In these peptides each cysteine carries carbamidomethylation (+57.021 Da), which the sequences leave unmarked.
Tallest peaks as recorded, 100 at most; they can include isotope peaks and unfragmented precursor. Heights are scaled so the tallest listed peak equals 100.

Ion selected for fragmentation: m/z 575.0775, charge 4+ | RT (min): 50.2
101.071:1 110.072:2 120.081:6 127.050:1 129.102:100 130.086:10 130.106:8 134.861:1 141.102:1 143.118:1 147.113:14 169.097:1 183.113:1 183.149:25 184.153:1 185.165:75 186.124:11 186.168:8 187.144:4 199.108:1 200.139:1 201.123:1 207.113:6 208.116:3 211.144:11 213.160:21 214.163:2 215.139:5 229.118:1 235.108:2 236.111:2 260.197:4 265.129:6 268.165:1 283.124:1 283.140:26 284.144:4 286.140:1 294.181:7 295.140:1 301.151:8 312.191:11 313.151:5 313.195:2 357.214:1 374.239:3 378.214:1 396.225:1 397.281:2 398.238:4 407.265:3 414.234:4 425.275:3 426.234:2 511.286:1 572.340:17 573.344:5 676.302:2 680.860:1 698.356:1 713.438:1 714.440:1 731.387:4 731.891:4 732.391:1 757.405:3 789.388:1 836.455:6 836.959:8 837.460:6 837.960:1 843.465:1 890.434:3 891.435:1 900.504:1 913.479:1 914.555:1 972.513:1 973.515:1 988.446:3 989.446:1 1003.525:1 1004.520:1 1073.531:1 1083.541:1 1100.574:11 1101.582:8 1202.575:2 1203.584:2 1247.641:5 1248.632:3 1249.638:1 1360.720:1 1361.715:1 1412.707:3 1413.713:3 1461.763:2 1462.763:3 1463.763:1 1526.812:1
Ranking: {"LVIN[Deamidated]GKPITIFQERDPTNIK": "40%"}
Labelled peaks:
  129.102 y1-18
  185.165 a2
  213.160 b2
  572.340 y5
  147.113 y1
  312.191 internal PIT
  1100.574 y9
  130.086 y1-17
  301.151 internal N[Deamidated]GK
  186.168 a2 13C
  1101.582 y9 13C
  836.959 y14(2+) 13C
  130.106 y1-18 13C
  294.181 internal PIT-18
  120.081 Imm-F
  836.455 y14(2+)
  837.460 y14(2+) 13C2
  573.344 y5 13C
  313.151 internal PTN
  1247.641 y10
  260.197 y2
  731.891 y12(2+) 13C
  414.234 internal IN[Deamidated]GK
  731.387 y12(2+)
  425.275 internal PITI
  1462.763 y12 13C
  374.239 y3
  1461.763 y12
  426.234 internal PTNI
  214.163 b2 13C
  313.195 internal PIT 13C
  1361.715 y11 13C
  295.140 internal PTN-18
  101.071 Imm-Q
  1463.763 y12 13C2
  732.391 y12(2+) 13C2
  680.860 y11(2+)
  357.214 y3-17
  1360.720 y11
  837.960 y14(2+) 13C3
  286.140 internal IN[Deamidated]G
  972.513 y8
  1083.541 y9-17
  900.504 y15(2+)
  843.465 y7

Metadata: In terms of species, the sample is from Mus musculus. Experimental condition: treatment: germ-free. Digestion was done with trypsin. The fragments were produced by HCD.